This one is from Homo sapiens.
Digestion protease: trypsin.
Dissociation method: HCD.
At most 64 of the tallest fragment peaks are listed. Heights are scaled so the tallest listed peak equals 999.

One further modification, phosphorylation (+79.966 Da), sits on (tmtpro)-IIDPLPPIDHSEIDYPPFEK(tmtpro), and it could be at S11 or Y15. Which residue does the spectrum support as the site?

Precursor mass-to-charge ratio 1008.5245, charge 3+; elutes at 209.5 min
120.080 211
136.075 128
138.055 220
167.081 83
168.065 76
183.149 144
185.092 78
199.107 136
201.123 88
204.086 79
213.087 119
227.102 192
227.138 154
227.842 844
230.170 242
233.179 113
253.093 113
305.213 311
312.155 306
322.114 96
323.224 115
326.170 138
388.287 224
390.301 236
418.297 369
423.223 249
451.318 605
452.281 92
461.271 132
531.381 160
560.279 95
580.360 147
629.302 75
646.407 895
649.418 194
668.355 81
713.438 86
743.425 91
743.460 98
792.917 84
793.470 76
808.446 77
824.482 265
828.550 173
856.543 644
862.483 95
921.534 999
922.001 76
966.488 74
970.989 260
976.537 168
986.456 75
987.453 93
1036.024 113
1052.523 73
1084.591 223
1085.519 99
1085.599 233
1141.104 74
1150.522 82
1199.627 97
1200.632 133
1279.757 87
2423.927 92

The residue carrying it is S11: (tmtpro)-IIDPLPPIDHS(ph)EIDYPPFEK(tmtpro). Judged by y6+ at 1084.591 and y7+ at 1199.627, the fit is to S11 and not to Y15.

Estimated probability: 99%
Peaks accounted for: y1+ at 451.318 | y2+ at 580.360 | y4+ at 824.482 | y5+ at 921.534 | y5++ at 461.271 | y6+ at 1084.591 | y7+ at 1199.627 | y13++ at 987.453 | b1+ at 418.297 | b2+ at 531.381 | b3+ at 646.407 | b4+ at 743.460 | b5+ at 856.543 | a1+ at 390.301 | a5+ at 828.550 | internal DP-CO at 185.092 | internal DP at 213.087 | internal DH at 253.093 | internal IDP at 326.170 | internal DPLP at 423.223 | internal PPIDH at 560.279 | imm F at 120.080 | imm Y at 136.075 | cleaved tag at 305.213 | y6+ iso1 at 1085.599 | y7+ iso1 at 1200.632